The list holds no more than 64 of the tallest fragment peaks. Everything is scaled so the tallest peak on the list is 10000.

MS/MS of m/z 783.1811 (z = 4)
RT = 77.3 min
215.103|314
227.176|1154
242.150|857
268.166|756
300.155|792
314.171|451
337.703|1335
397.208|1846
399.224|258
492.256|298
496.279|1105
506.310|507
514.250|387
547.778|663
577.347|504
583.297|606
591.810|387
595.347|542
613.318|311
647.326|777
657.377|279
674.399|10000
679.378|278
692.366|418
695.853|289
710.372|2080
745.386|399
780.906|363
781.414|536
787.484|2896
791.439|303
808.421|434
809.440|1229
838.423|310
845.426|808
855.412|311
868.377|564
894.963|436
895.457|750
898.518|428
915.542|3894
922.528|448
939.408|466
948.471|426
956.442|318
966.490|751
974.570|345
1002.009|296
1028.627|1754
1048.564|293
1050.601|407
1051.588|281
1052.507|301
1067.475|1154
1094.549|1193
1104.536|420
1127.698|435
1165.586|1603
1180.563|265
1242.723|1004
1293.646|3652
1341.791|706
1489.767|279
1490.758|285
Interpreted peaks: {"y4": 506.310, "y5 +A": 577.347, "y6 +P": 674.399, "y6^2": 337.703, "y7 +L": 787.484, "y8 +Q": 915.542, "y9 +I": 1028.627, "y10 +V": 1127.698, "y11 +D": 1242.723, "y12 +V": 1341.791, "b2 +II": 227.176, "b6": 679.378, "b7 +E": 808.421, "b8 +S": 895.457, "b9 +A": 966.490, "b10 +Q": 1094.549, "b10^2": 547.778, "b11 +A": 1165.586, "b11^2": 583.297, "b12 +Q": 1293.646, "b12^2": 647.326, "b13^2 +P": 695.853, "b14 +V": 1489.767, "b14^2": 745.386, "b15^2 +A": 780.906, "b16^2 +E": 845.426, "b17^2 +V": 894.963, "b19^2 +VD": 1002.009, "y6-NH3": 657.377, "y8-NH3": 898.518, "b9-H2O": 948.471, "int(DV)": 215.103, "int(IQ)": 242.150, "int(PVA)": 268.166, "int(VAE)": 300.155, "int(VVD)": 314.171, "int(PVAE)": 397.208, "int(VAEV)": 399.224, "int(PVAEV)": 496.279, "int(PVAEVV)": 595.347, "b15^2+i": 781.414, "b14+i": 1490.758}
Peptide: IITDVHESAQAQPVAEVVDVIQLPAFLAR
Estimated probability: 99%
Elemental formula: C141H229N37O43; Calculated mass: 3128.6870 Da; From protein: 2-dehydro-3-deoxyphosphooctonate aldolase (kdsA, Q7N583)

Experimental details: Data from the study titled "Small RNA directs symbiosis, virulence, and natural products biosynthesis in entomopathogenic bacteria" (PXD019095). Taxonomy: Photorhabdus laumondii. The peptides result from digestion with trypsin. These spectra were measured on Q Exactive.